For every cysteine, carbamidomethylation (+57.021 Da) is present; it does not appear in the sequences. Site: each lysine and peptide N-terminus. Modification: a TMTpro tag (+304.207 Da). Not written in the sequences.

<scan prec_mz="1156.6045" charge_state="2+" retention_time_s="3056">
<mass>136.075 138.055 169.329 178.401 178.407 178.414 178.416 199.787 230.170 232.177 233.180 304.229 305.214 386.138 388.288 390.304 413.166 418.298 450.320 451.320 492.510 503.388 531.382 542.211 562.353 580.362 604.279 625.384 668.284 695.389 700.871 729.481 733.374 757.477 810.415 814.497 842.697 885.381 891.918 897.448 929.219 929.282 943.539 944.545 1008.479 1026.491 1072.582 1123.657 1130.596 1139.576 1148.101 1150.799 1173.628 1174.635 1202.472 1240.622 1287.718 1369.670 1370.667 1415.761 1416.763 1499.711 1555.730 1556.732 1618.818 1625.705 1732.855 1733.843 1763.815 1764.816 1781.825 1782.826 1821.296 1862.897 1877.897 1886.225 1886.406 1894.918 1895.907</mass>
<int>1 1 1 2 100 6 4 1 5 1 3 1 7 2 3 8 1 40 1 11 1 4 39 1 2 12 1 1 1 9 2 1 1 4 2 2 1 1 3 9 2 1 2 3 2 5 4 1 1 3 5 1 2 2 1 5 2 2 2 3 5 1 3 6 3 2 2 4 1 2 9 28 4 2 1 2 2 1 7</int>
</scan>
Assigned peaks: 451.320 y1 +K, 580.362 y2 +E, 695.389 y3 +D, 810.415 y4 +D, 897.448 y5 +S, 1026.491 y6 +E, 1139.576 y7 +L, 1240.622 y8 +T, 1369.670 y9 +E, 1555.730 y11 +GE, 1781.825 y13 +PE, 1894.918 y14 +L, 418.298 b1 +L, 531.382 b2 +L, 757.477 b4 +PE, 814.497 b5 +G, 943.539 b6 +E, 1072.582 b7 +E, 1173.628 b8 +T, 1415.761 b10 +LE, 1732.855 b13 +SDD, 562.353 y2-H2O, 1008.479 y6-H2O, 1763.815 y13-H2O, 1877.897 y14-NH3, 390.304 a1, 503.388 a2, 729.481 a4, 413.166 PEGE internal, 542.211 PEGEE internal, 305.214 intact tag, 944.545 b6 isotope, 1174.635 b8 isotope, 1370.667 y9 isotope, 1764.816 y13-H2O isotope
Best match: LLPEGEETLESDDEK, 99%
Formula: C87[13C]14H164N18[15N]4O38; Neutral mass: 2311.194 Da; Residues whose order the peaks leave open: P3-E4

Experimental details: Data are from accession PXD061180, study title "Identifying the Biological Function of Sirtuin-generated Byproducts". The origin of the sample is Homo sapiens. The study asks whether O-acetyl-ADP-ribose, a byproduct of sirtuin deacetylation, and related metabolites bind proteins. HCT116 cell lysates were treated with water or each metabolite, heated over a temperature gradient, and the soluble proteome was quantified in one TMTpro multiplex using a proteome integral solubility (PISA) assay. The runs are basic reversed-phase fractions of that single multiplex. Experimental condition: strain: HCT116; material: cell lysate; extract: soluble fraction after 48-58 °C heat gradient; multiplexed treatments: water control, O-acetyl-ADP-ribose, ADP-ribose, nicotinamide, NAD, AMP (1 mM each). Cleavage enzyme: trypsin. Fragmentation by HCD; spectra measured on Orbitrap Fusion Lumos.